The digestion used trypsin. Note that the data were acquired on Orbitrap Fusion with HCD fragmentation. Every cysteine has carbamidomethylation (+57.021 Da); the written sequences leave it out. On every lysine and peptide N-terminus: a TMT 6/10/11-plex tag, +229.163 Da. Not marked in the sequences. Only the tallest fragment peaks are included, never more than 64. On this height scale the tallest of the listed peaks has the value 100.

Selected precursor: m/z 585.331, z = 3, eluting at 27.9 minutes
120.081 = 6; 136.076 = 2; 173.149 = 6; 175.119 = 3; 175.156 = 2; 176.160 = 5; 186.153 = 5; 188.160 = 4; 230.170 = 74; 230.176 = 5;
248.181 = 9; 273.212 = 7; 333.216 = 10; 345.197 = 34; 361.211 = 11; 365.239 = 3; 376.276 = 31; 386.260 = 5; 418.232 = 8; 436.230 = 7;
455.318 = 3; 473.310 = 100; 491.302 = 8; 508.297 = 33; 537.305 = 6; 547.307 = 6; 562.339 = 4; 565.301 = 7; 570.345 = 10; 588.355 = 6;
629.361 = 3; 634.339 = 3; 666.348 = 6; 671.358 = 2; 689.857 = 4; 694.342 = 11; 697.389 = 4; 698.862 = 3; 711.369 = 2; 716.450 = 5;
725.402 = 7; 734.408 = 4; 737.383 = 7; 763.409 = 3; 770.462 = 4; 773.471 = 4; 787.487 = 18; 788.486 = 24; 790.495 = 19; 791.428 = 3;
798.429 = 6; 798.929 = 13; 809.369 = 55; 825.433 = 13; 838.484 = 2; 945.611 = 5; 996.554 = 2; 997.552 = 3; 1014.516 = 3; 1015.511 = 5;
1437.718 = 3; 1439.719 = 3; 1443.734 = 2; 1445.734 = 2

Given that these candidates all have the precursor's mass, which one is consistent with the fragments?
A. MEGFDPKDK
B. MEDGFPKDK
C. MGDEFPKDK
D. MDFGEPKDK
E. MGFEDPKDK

MGFEDPKDK (E).

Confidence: very high, 99%
Peak identities: [(120.081, "F immonium"), (230.170, "cleaved tag"), (333.216, "a1+"), (361.211, "b1+"), (376.276, "y1+"), (418.232, "b2+"), (473.310, "y4++"), (491.302, "y2+"), (537.305, "a3+"), (565.301, "b3+"), (570.345, "internal-DPK"), (666.348, "a4+"), (689.857, "b8++"), (694.342, "b4+"), (697.389, "y8++"), (809.369, "b5+"), (945.611, "y4+")]